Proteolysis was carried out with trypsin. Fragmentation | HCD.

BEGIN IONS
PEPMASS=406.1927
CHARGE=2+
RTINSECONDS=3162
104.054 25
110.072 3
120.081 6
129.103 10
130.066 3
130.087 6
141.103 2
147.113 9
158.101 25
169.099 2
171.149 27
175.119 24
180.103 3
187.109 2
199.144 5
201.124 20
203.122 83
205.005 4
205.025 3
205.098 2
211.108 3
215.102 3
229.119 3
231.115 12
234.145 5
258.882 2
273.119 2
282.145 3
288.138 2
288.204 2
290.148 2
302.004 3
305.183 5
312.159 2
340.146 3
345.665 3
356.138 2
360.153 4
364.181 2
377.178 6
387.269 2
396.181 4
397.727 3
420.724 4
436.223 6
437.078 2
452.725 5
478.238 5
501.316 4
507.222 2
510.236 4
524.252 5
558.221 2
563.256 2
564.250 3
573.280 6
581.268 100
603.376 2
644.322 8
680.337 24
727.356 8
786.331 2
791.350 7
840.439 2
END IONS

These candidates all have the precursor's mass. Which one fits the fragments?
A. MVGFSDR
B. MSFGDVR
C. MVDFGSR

Candidate A. Tally of matched b and y ions: 8 for A, 2 for B and 4 for C.

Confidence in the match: 0.99
Peaks accounted for: 104.054 = imm. M, 120.081 = imm. F, 175.119 = y1+, 203.122 = a2+, 205.098 = internal GF, 231.115 = b2+, 273.119 = y2-NH3+, 288.138 = b3+, 290.148 = y2+, 360.153 = y3-NH3+, 377.178 = y3+, 507.222 = y4-NH3+, 524.252 = y4+, 563.256 = y5-H2O+, 581.268 = y5+, 680.337 = y6+